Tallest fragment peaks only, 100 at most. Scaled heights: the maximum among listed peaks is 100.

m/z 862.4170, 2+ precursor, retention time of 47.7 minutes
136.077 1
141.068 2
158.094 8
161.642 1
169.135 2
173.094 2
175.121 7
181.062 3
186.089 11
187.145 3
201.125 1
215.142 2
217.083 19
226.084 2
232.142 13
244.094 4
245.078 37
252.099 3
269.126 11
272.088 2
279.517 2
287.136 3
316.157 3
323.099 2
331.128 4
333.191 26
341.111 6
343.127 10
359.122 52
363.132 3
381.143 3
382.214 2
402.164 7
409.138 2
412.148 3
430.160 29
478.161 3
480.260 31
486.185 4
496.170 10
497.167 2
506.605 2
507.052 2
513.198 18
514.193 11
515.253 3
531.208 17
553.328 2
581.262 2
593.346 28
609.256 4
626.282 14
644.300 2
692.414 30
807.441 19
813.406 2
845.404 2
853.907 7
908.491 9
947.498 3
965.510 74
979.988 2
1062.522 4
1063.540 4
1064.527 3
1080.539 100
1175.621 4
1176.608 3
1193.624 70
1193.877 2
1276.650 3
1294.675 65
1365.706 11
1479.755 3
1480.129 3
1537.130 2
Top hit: DENATLDGTDVLFTGR
Conf.: 0.99
Chemical formula: C72H114N20O29
Monoisotopic mass: 1722.8061 Da
Explained intensity: 87%
Backbone bonds with an ion: 14 of 15
Protein: Putative hydrolase DDAH2 (DDAH2, O95865)
Position in protein: 119-134
Taxon: Homo sapiens
Order not shown by the fragments: D1-E2
Matched peaks: [(175.12, "y1"), (232.14, "y2"), (333.19, "y3"), (480.26, "y4"), (593.35, "y5"), (692.41, "y6"), (807.44, "y7"), (908.49, "y8"), (965.51, "y9"), (1080.54, "y10"), (1193.62, "y11"), (1294.68, "y12"), (1365.71, "y13"), (1479.76, "y14"), (245.08, "b2"), (359.12, "b3"), (430.16, "b4"), (531.21, "b5"), (158.09, "y1-17"), (947.50, "y9-18"), (1062.52, "y10-18"), (1175.62, "y11-18"), (1176.61, "y11-17"), (341.11, "b3-18"), (412.15, "b4-18"), (513.20, "b5-18"), (626.28, "b6-18"), (217.08, "a2"), (331.13, "a3"), (402.16, "a4"), (853.91, "precursor-17^2+"), (173.09, "AT internal"), (186.09, "NA internal"), (187.15, "TL-28 internal"), (215.14, "TL internal"), (226.08, "EN-18 internal"), (244.09, "EN internal"), (269.13, "NAT-18 internal"), (287.14, "NAT internal")]

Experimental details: Sample organism: Homo sapiens. For these spectra the fragmentation method was HCD.